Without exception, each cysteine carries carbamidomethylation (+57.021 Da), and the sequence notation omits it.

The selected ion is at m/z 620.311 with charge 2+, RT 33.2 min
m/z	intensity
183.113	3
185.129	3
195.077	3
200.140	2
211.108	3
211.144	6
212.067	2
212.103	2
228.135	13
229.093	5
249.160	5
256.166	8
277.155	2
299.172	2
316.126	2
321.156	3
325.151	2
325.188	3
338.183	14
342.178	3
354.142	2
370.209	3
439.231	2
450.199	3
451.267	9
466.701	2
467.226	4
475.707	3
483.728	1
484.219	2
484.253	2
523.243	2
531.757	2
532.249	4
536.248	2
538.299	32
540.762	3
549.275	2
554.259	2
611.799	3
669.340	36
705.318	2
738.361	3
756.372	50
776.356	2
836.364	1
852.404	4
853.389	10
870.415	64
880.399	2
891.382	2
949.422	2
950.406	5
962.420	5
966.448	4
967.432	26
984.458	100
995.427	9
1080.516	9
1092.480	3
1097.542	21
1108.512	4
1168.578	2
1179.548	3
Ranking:
1) AALNNSMSLYR: confident, 99%
Mods: none
Formula: C52H86N16O17S
Calculated monoisotopic mass: 1238.6078 Da
Bond coverage: 9 of 10
From protein: Succinate dehydrogenase [ubiquinone] iron-sulfur subunit, mitochondrial (CTHT_0054850, G0SBU7)
Protein positions: 247-257
Peak assignments:
- 185.13: AL internal
- 200.14: LN-28 internal
- 228.14: LN internal
- 229.09: NN internal
- 249.16: LY-28 internal
- 256.17: b3
- 277.16: LY internal
- 299.17: ALN internal
- 316.13: NNS internal
- 321.16: y2-17
- 338.18: y2
- 342.18: LNN internal
- 370.21: b4
- 451.27: y3
- 467.23: b5-17
- 483.73: y8-18^2
- 484.22: y8-17^2
- 484.25: b5
- 538.30: y4
- 540.76: y9-17^2
- 549.28: y9^2
- 554.26: b6-17
- 611.80: precursor-17^2
- 669.34: y5
- 738.36: y6-18
- 756.37: y6
- 852.40: y7-18
- 853.39: y7-17
- 870.42: y7
- 966.45: y8-18
- 967.43: y8-17
- 984.46: y8
- 1080.52: y9-17
- 1097.54: y9
- 1168.58: y10

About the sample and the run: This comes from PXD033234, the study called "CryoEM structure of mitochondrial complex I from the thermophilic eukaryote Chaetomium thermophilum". Species of origin: Thermochaetoides thermophila. Experimental condition: material: purified mitochondrial complex I. Digestion of the proteins employed trypsin. Precursors were fragmented using HCD; instrument: Orbitrap Fusion Lumos.